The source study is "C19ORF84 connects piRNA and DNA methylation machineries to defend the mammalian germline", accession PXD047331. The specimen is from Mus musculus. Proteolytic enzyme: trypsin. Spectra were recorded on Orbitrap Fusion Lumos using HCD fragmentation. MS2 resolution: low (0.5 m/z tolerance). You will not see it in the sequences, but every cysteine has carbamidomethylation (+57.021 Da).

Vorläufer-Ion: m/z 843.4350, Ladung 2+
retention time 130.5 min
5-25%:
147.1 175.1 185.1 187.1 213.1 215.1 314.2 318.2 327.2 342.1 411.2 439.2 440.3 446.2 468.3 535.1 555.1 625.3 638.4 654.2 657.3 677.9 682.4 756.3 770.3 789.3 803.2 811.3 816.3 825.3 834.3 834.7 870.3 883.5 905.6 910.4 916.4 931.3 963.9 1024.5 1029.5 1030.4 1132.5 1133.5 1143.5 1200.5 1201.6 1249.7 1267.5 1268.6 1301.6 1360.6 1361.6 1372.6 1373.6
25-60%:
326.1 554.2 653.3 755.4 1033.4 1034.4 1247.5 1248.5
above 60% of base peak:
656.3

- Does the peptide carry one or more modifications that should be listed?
  Modifications to report: none.

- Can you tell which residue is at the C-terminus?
  Lysine, i.e. K.

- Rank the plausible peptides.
  DPLLDVYDVPPSVEK, confident, 99%

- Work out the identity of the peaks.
  y1 (147.1), a2 (185.1), b2 (213.1), b3 (326.1), a4 (411.2), b4 (439.2), b4 M+1 (440.3), b5 (554.2), b5 M+1 (555.1), a6 (625.3), y6-H2O (638.4), b6 (653.3), b6 M+1 (654.2), y6 (656.3), y6 M+1 (657.3), y7 (755.4), y7 M+1 (756.3), b7 (816.3), prec-H2O²⁺ (834.3), y8 (870.3), b8 (931.3), b9 (1030.4), y9 (1033.4), y9 M+1 (1034.4), y10 (1132.5), y10 M+1 (1133.5), y11 (1247.5), y11 M+1 (1248.5), y12 (1360.6), y12 M+1 (1361.6)

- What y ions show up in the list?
  y1, y6, y7, y8, y9, y10, y11 and y12.

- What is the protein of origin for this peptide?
  Breast cancer anti-estrogen resistance protein 1 (Bcar1, Q61140), residues 285 to 299.

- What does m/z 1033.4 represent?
  m/z 1033.4: y9, the last 9 residues (YDVPPSVEK), charge 1+.

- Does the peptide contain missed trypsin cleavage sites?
  Zero.